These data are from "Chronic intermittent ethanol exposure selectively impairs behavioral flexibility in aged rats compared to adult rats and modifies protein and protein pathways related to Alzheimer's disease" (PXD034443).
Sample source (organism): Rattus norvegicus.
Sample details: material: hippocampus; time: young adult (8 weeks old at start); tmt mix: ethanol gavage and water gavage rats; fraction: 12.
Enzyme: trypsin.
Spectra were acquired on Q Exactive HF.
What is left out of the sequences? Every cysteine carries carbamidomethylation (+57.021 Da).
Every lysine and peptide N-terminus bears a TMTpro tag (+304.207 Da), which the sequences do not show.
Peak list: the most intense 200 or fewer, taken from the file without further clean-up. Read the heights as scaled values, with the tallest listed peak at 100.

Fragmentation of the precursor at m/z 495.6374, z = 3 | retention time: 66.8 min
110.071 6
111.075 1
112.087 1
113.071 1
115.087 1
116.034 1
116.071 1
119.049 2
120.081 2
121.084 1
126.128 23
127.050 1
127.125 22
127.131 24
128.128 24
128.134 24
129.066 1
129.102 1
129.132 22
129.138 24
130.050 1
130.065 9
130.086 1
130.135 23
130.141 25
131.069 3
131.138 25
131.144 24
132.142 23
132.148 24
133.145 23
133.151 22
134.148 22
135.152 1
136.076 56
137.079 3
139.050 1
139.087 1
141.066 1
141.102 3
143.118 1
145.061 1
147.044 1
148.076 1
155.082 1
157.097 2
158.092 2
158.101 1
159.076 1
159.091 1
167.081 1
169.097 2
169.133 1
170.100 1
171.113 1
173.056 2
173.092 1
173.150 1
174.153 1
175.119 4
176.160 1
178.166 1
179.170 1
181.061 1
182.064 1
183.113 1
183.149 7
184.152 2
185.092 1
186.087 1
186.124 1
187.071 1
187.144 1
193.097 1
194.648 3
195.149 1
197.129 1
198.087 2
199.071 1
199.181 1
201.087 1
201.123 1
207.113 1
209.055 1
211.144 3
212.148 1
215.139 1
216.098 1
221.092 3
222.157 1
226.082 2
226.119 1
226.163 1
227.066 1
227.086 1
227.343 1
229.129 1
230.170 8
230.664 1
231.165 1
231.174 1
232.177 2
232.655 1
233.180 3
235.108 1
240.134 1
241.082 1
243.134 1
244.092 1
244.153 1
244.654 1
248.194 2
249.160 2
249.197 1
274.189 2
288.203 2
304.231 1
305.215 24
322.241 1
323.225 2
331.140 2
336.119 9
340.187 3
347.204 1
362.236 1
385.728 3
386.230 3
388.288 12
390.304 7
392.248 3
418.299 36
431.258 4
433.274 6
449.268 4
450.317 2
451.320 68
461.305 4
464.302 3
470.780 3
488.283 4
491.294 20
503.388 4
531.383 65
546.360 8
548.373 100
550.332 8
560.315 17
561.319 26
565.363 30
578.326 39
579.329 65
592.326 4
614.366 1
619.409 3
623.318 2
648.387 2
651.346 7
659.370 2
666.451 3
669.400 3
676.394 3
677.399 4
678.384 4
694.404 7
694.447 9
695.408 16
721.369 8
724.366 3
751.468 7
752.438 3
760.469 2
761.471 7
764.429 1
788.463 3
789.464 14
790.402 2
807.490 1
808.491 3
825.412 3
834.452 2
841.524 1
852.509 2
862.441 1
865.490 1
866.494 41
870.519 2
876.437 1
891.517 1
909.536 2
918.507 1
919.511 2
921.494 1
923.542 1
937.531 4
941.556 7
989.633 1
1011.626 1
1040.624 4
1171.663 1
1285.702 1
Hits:
#1 LLYGDAPK, probability 0.99
Modified residues: only the fixed ones
Molecular formula: C57[13C]14H115N11[15N]4O18
Calculated mass: 1483.8896 Da
Precursor neutral mass: 1483.890 Da
Residues the ladder does not order: none
Assignments: 451.320 y1 | 226.163 y1^2 | 548.373 y2 | 619.409 y3 | 418.299 b1 | 531.383 b2 | 694.447 b3 | 751.468 b4 | 866.494 b5 | 937.531 b6 | 390.304 a1 | 503.388 a2 | 666.451 a3 | 909.536 a6 | 141.102 int. AP-CO | 145.061 int. GD-CO | 159.076 int. DA-CO | 169.097 int. AP | 173.056 int. GD | 187.071 int. DA | 193.097 int. YG-CO | 221.092 int. YG | 244.092 int. GDA | 336.119 int. YGD | 136.076 Y immonium | 305.215 intact tag | 126.128 reporter ion | 127.125 reporter ion | 127.131 reporter ion | 128.128 reporter ion | 128.134 reporter ion | 129.132 reporter ion | 129.138 reporter ion | 130.135 reporter ion | 130.141 reporter ion | 131.138 reporter ion | 131.144 reporter ion | 132.142 reporter ion | 132.148 reporter ion | 133.145 reporter ion | 133.151 reporter ion | 134.148 reporter ion | 135.152 reporter ion | 137.079 Y immonium iso1 | 170.100 int. AP iso1